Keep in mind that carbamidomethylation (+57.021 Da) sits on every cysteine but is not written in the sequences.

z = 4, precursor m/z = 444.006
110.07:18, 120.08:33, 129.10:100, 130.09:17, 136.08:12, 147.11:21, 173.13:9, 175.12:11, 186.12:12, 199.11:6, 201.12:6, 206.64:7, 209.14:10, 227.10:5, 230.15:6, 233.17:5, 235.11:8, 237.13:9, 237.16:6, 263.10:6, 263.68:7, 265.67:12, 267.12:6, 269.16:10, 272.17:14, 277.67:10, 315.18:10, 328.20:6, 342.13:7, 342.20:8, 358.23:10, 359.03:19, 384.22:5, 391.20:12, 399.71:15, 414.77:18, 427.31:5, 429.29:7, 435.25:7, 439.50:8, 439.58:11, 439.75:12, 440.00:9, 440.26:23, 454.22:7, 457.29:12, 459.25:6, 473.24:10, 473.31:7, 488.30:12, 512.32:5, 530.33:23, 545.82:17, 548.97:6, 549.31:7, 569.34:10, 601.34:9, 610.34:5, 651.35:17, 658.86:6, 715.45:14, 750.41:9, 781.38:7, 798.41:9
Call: KRTAPEDFLGKGPTKK
Est. probability: 99%
Lower-ranked matches: none close
PTMs: none | Elemental formula: C79H133N23O23 | Theoretical neutral mass: 1771.9945 Da | Bonds covered: 10 of 15 | Taxon: Homo sapiens | Residues the ladder does not order: R2-A4, G10-K11, P13-K15
Labelled peaks:
y1 147.11
y4 473.31
y4^2+ 237.16
y5 530.33
y5^2+ 265.67
y7 715.45
y7^2+ 358.23
y8^2+ 414.77
y9^2+ 488.30
y10^2+ 545.82
y11^2+ 610.34
y12^2+ 658.86
y12^3+ 439.58
y15^3+ 548.97
b4 457.29
b5^2+ 277.67
b6^2+ 342.20
b7 798.41
b7^2+ 399.71
b8^2+ 473.24
y1-H2O 129.10
y1-NH3 130.09
y5-H2O 512.32
y11-H2O^2+ 601.34
b4-NH3 440.26
b5-NH3^2+ 269.16
b7-NH3 781.38
b7-NH3^2+ 391.20
a4 429.29
p-H2O^4+ 439.50
p-NH3^4+ 439.75
internal GK 186.12
internal PT 199.11
internal PE 227.10
internal TK 230.15
internal DF-CO 235.11
internal DF 263.10
internal PED 342.13
internal KGPT 384.22
imm. F 120.08
p-NH3^4+ isotope 440.00
y15^3+ isotope 549.31

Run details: Organism: Homo sapiens. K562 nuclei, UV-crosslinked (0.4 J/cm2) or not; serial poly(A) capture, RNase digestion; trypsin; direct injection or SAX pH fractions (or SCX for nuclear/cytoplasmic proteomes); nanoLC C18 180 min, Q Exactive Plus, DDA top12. Recorded for this sample: strain: K562; material: nuclear fraction; extract: total protein; method: nanoLC-MS/MS Q Exactive Plus, data-dependent; fraction: unfractionated. Proteins were cut into peptides with trypsin. The technique used to fragment the peptides was HCD.